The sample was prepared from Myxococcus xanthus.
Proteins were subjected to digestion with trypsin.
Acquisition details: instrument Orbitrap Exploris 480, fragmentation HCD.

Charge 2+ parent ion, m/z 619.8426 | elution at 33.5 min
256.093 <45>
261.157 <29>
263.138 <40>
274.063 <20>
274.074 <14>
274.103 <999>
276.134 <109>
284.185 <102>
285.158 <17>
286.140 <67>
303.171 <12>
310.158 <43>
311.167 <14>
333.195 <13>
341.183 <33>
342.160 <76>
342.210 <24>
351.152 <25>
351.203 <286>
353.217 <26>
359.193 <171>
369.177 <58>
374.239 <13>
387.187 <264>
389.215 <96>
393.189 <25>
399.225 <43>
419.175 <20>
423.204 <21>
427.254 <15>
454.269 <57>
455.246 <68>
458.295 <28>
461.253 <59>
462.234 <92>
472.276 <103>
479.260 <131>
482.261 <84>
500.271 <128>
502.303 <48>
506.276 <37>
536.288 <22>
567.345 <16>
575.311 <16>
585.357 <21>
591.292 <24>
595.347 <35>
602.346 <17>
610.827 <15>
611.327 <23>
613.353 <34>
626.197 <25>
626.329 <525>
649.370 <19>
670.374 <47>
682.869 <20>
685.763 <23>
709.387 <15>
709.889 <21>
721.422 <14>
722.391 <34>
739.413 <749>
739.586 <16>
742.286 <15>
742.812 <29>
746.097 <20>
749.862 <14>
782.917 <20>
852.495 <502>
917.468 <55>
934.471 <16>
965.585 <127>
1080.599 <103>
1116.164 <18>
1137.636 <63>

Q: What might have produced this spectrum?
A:
1) TGDLLLFQFGK [confident, 99%]

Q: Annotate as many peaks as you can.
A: 256.093 = b3-H2O; 261.157 = int(LF); 274.103 = b3; 276.134 = int(FQ); 286.140 = int(GDL); 351.203 = y3; 359.193 = a4; 369.177 = b4-H2O; 387.187 = b4; 389.215 = int(LFQ); 399.225 = int(GDLL); 423.204 = int(FQF); 461.253 = y4-H2O; 462.234 = y4-NH3; 472.276 = a5; 479.260 = y4; 482.261 = b5-H2O; 500.271 = b5; 502.303 = int(LLFQ); 536.288 = int(LFQF); 585.357 = a6; 595.347 = b6-H2O; 611.327 = precursor-NH3²⁺; 613.353 = b6; 626.329 = y5; 722.391 = y6-NH3; 739.413 = y6; 852.495 = y7; 965.585 = y8; 1080.599 = y9; 1137.636 = y10

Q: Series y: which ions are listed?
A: y3, y4, y5, y6, y7, y8, y9 and y10.

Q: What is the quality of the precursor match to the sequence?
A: Since the calculated m/z is 619.8426, the error works out to 0.0 ppm.

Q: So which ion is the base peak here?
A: For m/z 274.103, the assignment is b3: the first 3 residues (TGD), charge 1+.